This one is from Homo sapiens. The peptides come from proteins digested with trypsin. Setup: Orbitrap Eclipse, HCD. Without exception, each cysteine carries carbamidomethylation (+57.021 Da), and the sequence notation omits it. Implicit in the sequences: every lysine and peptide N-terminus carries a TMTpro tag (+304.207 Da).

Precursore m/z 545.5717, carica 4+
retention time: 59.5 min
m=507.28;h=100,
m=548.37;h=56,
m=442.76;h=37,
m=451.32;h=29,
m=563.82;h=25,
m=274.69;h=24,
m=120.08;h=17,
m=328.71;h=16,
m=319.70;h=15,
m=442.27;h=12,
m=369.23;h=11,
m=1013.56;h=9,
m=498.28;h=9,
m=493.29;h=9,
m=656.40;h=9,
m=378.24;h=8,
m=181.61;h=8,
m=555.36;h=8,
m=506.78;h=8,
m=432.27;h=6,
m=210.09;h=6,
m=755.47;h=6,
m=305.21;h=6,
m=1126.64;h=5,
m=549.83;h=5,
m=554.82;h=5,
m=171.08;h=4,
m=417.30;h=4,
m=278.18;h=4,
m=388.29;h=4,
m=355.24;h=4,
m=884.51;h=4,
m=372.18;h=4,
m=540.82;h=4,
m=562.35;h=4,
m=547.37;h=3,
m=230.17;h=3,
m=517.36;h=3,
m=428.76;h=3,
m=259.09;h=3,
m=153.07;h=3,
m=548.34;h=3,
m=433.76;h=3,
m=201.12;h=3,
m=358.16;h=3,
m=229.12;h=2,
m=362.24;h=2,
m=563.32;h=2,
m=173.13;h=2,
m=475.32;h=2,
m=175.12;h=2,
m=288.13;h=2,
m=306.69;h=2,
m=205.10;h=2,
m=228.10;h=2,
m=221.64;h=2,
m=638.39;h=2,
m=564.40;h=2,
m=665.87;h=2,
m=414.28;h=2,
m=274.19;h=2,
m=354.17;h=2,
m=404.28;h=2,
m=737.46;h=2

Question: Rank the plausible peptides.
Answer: HLTVEELFGTSLPK
Match probability: 99%

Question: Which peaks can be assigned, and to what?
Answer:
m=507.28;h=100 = b6(2+),
m=548.37;h=56 = y2,
m=442.76;h=37 = b5(2+),
m=451.32;h=29 = y1,
m=563.82;h=25 = b7(2+),
m=274.69;h=24 = y2(2+),
m=120.08;h=17 = imm. F,
m=328.71;h=16 = b3(2+),
m=319.70;h=15 = b3-18(2+),
m=442.27;h=12 = b1,
m=369.23;h=11 = b4-18(2+),
m=1013.56;h=9 = b6,
m=498.28;h=9 = b6-18(2+),
m=493.29;h=9 = ?,
m=656.40;h=9 = b3,
m=378.24;h=8 = b4(2+),
m=181.61;h=8 = ?,
m=555.36;h=8 = b2,
m=506.78;h=8 = ?,
m=432.27;h=6 = ?,
m=210.09;h=6 = ?,
m=755.47;h=6 = b4,
m=305.21;h=6 = whole tag,
m=1126.64;h=5 = b7,
m=549.83;h=5 = ?,
m=554.82;h=5 = b7-18(2+),
m=171.08;h=4 = ?,
m=417.30;h=4 = ?,
m=278.18;h=4 = b2(2+),
m=388.29;h=4 = ?,
m=355.24;h=4 = ?,
m=884.51;h=4 = b5,
m=372.18;h=4 = internal-EEL,
m=540.82;h=4 = ?,
m=562.35;h=4 = ?,
m=547.37;h=3 = ?,
m=230.17;h=3 = ?,
m=517.36;h=3 = ?,
m=428.76;h=3 = ?,
m=259.09;h=3 = internal-EE,
m=153.07;h=3 = ?,
m=548.34;h=3 = ?,
m=433.76;h=3 = b5-18(2+),
m=201.12;h=3 = internal-TV,
m=358.16;h=3 = internal-VEE,
m=229.12;h=2 = internal-VE,
m=362.24;h=2 = ?,
m=563.32;h=2 = ?,
m=173.13;h=2 = internal-TV-28,
m=475.32;h=2 = ?,
m=175.12;h=2 = ?,
m=288.13;h=2 = ?,
m=306.69;h=2 = ?,
m=205.10;h=2 = internal-FG,
m=228.10;h=2 = ?,
m=221.64;h=2 = b1(2+),
m=638.39;h=2 = b3-18,
m=564.40;h=2 = ?,
m=665.87;h=2 = b9(2+),
m=414.28;h=2 = a1,
m=274.19;h=2 = ?,
m=354.17;h=2 = internal-EEL-18,
m=404.28;h=2 = ?,
m=737.46;h=2 = b4-18

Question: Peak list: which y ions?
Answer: y1 and y2.

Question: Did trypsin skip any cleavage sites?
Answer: None were missed.